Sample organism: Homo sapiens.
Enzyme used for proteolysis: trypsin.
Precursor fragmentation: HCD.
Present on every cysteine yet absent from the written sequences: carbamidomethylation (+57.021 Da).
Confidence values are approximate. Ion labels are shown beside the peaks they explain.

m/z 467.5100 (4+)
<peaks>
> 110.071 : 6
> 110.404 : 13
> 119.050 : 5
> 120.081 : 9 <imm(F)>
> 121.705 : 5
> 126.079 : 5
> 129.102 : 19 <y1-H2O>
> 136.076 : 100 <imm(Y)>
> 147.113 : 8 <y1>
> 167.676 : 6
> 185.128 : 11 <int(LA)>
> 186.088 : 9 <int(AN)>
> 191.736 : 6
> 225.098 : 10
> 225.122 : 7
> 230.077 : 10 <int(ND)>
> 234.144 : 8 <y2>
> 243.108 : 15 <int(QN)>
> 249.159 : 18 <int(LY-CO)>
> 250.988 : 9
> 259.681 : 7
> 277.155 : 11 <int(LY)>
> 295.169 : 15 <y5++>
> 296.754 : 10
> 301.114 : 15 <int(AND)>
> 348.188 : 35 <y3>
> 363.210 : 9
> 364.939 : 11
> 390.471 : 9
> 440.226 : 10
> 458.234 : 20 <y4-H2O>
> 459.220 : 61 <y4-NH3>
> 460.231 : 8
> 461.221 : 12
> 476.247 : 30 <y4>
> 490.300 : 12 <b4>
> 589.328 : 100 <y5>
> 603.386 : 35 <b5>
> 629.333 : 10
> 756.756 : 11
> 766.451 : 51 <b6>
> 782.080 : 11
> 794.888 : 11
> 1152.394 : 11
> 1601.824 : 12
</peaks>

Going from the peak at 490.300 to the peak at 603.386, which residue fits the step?
The residue matching the gap of 113.086 is leucine or isoleucine (L/I), residue mass 113.084.

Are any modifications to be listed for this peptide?
No modification to report.

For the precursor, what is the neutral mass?
Take the m/z, subtract 1.00728, multiply what remains by 4, and you get 1866.011 Da.

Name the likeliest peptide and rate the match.
KLTFLYLANDVIQNSK
Reliability: good

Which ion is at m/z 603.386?
mz=603.386; ion=b5; description=the first 5 residues (KLTFL), charge 1+

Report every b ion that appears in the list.
b4, b5 and b6.

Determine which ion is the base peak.
mz=589.328; ion=y5; description=the last 5 residues (IQNSK), charge 1+